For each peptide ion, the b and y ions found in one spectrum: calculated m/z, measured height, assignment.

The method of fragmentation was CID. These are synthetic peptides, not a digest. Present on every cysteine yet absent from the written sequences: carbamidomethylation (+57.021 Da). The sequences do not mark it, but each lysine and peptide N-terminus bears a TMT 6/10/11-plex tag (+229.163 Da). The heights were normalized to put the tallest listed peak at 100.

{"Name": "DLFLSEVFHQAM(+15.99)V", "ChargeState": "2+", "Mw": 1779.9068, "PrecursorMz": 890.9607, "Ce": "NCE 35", "mass": [345.197, 458.281, 464.217, 488.731, 588.790, 601.276, 605.350, 659.356, 662.324, 718.434, 723.385, 748.345, 758.904, 805.466, 832.421, 847.413, 934.508, 976.456, 1033.577, 1063.488, 1176.572, 1180.645, 1317.704, 1323.640, 1436.724, 1445.763], "rel_int": [5, 9, 2, 2, 2, 17, 8, 20, 2, 17, 100, 15, 39, 7, 75, 16, 16, 4, 28, 2, 1, 32, 16, 4, 1, 2], "assignment": ["b_1", "b_2", "y_4", "y_8++", "y_10++", "y_5", "b_3", "b_9++", "y_11++", "b_4", "b_10++", "y_6", "b_11++", "b_5", "b_12++", "y_7", "b_6", "y_8", "b_7", "y_9", "y_10", "b_8", "b_9", "y_11", "y_12", "b_10"]}

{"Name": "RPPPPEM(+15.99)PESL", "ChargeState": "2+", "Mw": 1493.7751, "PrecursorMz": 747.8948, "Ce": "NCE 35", "mass": [386.271, 445.229, 452.266, 525.784, 638.831, 682.348, 903.525, 1050.560, 1109.518], "rel_int": [100, 25, 25, 25, 100, 50, 75, 50, 100], "assignment": ["b_1", "y_4", "b_6++", "b_7++", "b_9++", "b_10++", "b_6", "b_7", "y_10"]}

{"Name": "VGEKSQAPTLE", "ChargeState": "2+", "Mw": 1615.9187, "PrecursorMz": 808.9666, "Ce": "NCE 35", "mass": [261.145, 329.239, 386.260, 459.245, 480.300, 515.303, 530.282, 544.329, 579.848, 628.374, 644.851, 678.898, 735.440, 745.373, 872.561, 959.593, 1087.651, 1102.631, 1158.688, 1288.695], "rel_int": [2, 7, 2, 18, 3, 10, 20, 53, 83, 10, 2, 100, 95, 4, 7, 5, 19, 9, 44, 13], "assignment": ["y_2", "b_1", "b_2", "y_4", "b_5++", "b_3", "y_5", "b_6++", "b_7++", "b_8++", "y_10++", "b_9++", "b_10++", "y_7", "b_4", "b_5", "b_6", "y_8", "b_7", "y_10"]}

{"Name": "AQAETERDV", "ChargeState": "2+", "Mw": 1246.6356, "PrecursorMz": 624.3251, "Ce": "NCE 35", "mass": [301.207, 389.214, 429.266, 500.303, 508.272, 518.257, 565.786, 619.305, 629.346, 730.393, 748.347, 819.384, 859.436, 947.443], "rel_int": [9, 18, 15, 15, 35, 4, 100, 4, 11, 15, 4, 9, 33, 9], "assignment": ["b_1", "y_3", "b_2", "b_3", "b_7++", "y_4", "b_8++", "y_5", "b_4", "b_5", "y_6", "y_7", "b_6", "y_8"]}

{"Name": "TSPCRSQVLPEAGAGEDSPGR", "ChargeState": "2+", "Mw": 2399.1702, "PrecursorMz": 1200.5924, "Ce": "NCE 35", "mass": [416.225, 418.250, 531.252, 675.333, 717.316, 742.890, 778.409, 785.379, 788.353, 806.919, 831.434, 842.438, 845.375, 863.429, 870.949, 916.412, 918.466, 935.470, 943.445, 991.971, 992.983, 1035.487, 1036.499, 1045.454, 1046.525, 1085.026, 1113.536, 1142.507, 1145.594, 1255.591, 1258.677, 1354.660, 1355.730, 1482.718, 1484.773, 1555.810, 1569.750, 1612.831, 1683.869, 1740.890, 1869.933, 1984.960], "rel_int": [91, 2, 10, 2, 3, 1, 2, 2, 4, 1, 6, 3, 8, 2, 2, 47, 5, 4, 2, 7, 21, 8, 5, 3, 5, 2, 15, 30, 13, 10, 26, 5, 4, 3, 51, 7, 9, 4, 4, 2, 11, 100], "assignment": ["y_4", "b_2", "y_5", "b_4", "y_7", "b_11++", "b_12++", "y_16++", "y_8", "b_13++", "b_5", "b_14++", "y_9", "y_17++", "b_15++", "y_10", "b_6", "b_16++", "y_18++", "y_19++", "b_17++", "y_20++", "b_18++", "y_11", "b_7", "b_19++", "b_20++", "y_12", "b_8", "y_13", "b_9", "y_14", "b_10", "y_15", "b_11", "b_12", "y_16", "b_13", "b_14", "b_15", "b_16", "b_17"]}